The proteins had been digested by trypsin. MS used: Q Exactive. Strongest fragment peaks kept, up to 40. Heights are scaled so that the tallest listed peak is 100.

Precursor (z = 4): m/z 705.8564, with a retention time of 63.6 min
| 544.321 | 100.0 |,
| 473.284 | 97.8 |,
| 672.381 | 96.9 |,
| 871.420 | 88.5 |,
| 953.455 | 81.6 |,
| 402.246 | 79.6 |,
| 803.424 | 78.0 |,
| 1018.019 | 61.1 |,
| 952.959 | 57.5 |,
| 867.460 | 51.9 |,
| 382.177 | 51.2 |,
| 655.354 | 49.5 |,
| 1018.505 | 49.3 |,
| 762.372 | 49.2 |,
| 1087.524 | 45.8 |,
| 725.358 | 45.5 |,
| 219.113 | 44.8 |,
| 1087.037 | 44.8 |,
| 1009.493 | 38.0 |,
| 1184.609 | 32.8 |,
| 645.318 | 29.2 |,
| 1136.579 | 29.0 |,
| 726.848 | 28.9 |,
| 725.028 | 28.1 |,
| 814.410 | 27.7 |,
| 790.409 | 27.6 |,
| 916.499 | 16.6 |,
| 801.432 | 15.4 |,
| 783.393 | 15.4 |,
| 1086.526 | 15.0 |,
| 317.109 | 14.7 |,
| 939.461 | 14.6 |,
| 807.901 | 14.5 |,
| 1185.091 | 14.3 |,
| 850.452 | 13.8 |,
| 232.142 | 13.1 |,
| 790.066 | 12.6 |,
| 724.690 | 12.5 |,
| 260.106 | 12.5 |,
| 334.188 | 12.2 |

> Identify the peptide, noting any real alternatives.
AFYAPVHADDLREGAQYLMQAAGLGR
Certainty: 0.99
Lower-ranked matches: -

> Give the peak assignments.
b2 219.113
y2 232.142
int. MQ 260.106
int. PVH 334.188
b3 382.177
y4 402.246
y5 473.284
y6 544.321
y7-NH3 655.354
y7 672.381
y20 3+ 724.690
y20 3+ isotope 725.028
y20 3+ 2nd isotope 725.358
y22 3+ 790.066
y8 803.424
y16 2+ 867.460
b16 2+ 871.420
y9 916.499
b17 2+ 952.959
b17 2+ isotope 953.455
b18 2+ 1009.493
y19 2+ 1018.019
y20 2+ 1086.526
y22 2+ 1184.609

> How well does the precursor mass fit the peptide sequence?
theoretical_mz=705.8526; error=+5.4 ppm.